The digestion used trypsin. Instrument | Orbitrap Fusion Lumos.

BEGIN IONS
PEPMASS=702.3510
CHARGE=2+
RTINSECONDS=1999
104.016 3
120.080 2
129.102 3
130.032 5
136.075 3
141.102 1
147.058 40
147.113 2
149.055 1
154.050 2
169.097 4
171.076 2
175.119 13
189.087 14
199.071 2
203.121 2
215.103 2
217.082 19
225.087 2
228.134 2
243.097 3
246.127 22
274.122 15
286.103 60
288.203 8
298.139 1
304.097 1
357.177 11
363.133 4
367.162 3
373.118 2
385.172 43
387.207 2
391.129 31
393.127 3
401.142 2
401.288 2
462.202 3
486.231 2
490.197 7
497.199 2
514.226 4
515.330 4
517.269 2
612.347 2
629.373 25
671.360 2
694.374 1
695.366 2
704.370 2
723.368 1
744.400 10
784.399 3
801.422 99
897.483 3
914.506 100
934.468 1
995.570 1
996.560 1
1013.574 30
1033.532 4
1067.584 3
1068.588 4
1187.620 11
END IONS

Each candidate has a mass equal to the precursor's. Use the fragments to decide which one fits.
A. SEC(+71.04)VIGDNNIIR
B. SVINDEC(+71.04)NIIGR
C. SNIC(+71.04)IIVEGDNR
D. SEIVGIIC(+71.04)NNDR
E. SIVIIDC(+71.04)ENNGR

Answer: A (SEC(+71.04)VIGDNNIIR). Matched b and y ion counts: 13 for A, 1 for B, 1 for C, 3 for D and 1 for E.

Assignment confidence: 0.90
Ions assigned:
- 175.119: y1
- 288.203: y2
- 401.288: y3
- 515.330: y4
- 629.373: y5
- 744.400: y6
- 801.422: y7
- 914.506: y8
- 1013.574: y9
- 1187.620: y10
- 217.082: b2
- 391.129: b3
- 490.197: b4
- 612.347: y5-NH3
- 784.399: y7-NH3
- 897.483: y8-NH3
- 995.570: y9-H2O
- 199.071: b2-H2O
- 373.118: b3-H2O
- 189.087: a2
- 363.133: a3
- 462.202: a4
- 228.134: int. NI
- 246.127: int. C(+71.04)V-CO
- 274.122: int. C(+71.04)V
- 304.097: int. EC(+71.04)
- 387.207: int. C(+71.04)VI
- 401.142: int. GDNN